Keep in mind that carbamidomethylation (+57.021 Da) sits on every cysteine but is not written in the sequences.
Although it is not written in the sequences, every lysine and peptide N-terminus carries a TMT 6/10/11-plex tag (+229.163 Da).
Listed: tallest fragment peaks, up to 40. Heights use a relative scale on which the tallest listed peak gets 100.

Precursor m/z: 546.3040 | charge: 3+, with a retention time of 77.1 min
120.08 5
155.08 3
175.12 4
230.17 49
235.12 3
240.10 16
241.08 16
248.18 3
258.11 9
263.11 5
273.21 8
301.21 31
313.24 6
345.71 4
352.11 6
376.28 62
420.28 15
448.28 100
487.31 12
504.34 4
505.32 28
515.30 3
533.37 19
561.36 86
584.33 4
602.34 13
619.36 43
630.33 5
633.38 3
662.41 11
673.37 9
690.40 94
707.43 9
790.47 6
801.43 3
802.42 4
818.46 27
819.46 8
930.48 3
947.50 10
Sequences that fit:
1. AFIEQEANEK [near certain, 99%]
Molecular formula: C67[13C]8H119N15[15N]2O23
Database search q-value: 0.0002
Termini: one end was not made by the enzyme
Matched peaks: 376.28 y1, 505.32 y2, 619.36 y3, 345.71 y4(2+), 301.21 b1, 448.28 b2, 561.36 b3, 690.40 b4, 818.46 b5, 947.50 b6, 487.31 y2-18, 602.34 y3-17, 673.37 y4-17, 802.42 y5-17, 801.43 b5-17, 930.48 b6-17, 273.21 a1, 420.28 a2, 533.37 a3, 662.41 a4, 790.47 a5, 240.10 internal-EQ-18, 258.11 internal-EQ, 120.08 imm. F, 230.17 intact tag

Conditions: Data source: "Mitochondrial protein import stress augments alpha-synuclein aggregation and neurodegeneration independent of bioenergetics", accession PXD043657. The sample comes from Mus musculus. Experimental condition: material: spinal cord, Triton X-100 insoluble fraction; extract: 0.5% Triton X-100 insoluble fraction. The digesting enzyme was trypsin. Spectra were acquired on Orbitrap Fusion Lumos.